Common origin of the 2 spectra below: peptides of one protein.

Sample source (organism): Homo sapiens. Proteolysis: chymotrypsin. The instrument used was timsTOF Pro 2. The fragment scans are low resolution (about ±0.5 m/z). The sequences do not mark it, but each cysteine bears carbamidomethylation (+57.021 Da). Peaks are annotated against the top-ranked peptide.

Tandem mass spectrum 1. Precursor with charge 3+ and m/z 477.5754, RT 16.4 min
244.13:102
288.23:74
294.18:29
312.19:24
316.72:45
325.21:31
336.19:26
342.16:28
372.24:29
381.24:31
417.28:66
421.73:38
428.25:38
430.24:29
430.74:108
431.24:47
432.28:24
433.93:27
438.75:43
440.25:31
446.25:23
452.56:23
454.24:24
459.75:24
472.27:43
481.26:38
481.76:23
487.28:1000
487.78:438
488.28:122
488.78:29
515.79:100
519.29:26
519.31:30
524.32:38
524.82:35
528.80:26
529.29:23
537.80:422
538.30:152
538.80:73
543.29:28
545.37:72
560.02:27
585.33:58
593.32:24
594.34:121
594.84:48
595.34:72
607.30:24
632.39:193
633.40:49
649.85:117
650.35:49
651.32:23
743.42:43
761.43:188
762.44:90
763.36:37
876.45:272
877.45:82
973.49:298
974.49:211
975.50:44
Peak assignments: y2 +RL = 288.23 | y3 +E = 417.28 | y4 +K = 545.37 | y5 +S = 632.39 | y6 +E = 761.43 | y6++ = 381.24 | y7 +D = 876.45 | y7++ = 438.75 | y8 +P = 973.49 | y8++ = 487.28 | y9++ +T = 537.80 | y10++ +L = 594.34 | b2 +DQ = 244.13 | b4-H2O = 440.25 | y5 iso1 = 633.40 | y6 iso1 = 762.44 | y7 iso1 = 877.45 | y8 iso1 = 974.49
Leading candidate: DQLTPDESKERL 0.99

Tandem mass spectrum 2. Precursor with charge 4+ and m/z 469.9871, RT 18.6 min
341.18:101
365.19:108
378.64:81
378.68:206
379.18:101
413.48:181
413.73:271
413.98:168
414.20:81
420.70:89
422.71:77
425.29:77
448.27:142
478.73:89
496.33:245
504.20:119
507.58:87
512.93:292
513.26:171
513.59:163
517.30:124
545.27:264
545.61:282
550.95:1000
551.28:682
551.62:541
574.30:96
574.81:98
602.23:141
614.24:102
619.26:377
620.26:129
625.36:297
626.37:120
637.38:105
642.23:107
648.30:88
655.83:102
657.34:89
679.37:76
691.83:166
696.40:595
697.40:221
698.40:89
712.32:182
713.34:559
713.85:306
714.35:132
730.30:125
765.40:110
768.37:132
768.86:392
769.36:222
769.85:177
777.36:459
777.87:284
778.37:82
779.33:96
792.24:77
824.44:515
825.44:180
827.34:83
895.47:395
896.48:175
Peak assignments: y3 +RHL = 425.29 | y4 +A = 496.33 | y5 +E = 625.36 | y6 +A = 696.40 | y7 +Q = 824.44 | y8 +A = 895.47 | y8++ = 448.27 | y10++ +DH = 574.30 | y11++ +Y = 655.83 | y12++ +D = 713.34 | y13++ +Q = 777.36 | y14+++ +P = 550.95 | b6 = 730.30 | y6-NH3 = 679.37 | y5 iso1 = 626.37 | y6 iso1 = 697.40 | y7 iso1 = 825.44 | y8 iso1 = 896.48
Leading candidate: ILPQDYDHAQAEARHL 0.99

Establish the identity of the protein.
Reticulocalbin-1 (RCN1, Q15293).

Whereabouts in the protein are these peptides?
DQLTPDESKERL (73-84), ILPQDYDHAQAEARHL (273-288).

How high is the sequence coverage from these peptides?
Covered residues: 28/331 (8%).